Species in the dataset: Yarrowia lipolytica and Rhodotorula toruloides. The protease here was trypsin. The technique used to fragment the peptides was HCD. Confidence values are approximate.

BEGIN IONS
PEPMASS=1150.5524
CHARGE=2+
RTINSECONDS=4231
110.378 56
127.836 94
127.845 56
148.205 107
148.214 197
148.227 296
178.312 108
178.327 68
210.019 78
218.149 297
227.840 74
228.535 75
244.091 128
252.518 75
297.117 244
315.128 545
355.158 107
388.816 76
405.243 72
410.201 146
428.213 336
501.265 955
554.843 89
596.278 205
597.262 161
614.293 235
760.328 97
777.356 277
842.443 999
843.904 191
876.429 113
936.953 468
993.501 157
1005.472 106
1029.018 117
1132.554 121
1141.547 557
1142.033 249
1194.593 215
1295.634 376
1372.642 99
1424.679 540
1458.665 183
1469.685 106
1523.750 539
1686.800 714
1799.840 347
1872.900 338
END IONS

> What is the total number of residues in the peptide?
Its length is 20 residues.

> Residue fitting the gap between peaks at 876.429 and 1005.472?
Gap of 129.043 observed, consistent with residue mass 129.043 for glutamate (E).

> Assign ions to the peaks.
218.149 is y2, 244.091 is b2, 297.117 is b3-H2O, 315.128 is b3, 355.158 is int PADA, 410.201 is b4-H2O, 428.213 is b4, 501.265 is y5, 596.278 is b5-H2O, 597.262 is b5-NH3, 614.293 is b5, 760.328 is b6-NH3, 777.356 is b6, 842.443 is y8, 843.904 is y15++, 876.429 is b7, 936.953 is y16++, 993.501 is y17++, 1005.472 is b8, 1029.018 is y18++, 1141.547 is precursor-H2O++, 1142.033 is precursor-NH3++, 1194.593 is y11, 1295.634 is y12, 1424.679 is y13, 1458.665 is b12, 1523.750 is y14, 1686.800 is y15, 1799.840 is b15, 1872.900 is y16

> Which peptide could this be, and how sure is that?
ENALWYVETNTHPMLPADAK
Chance of being right: 99%

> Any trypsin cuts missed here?
No.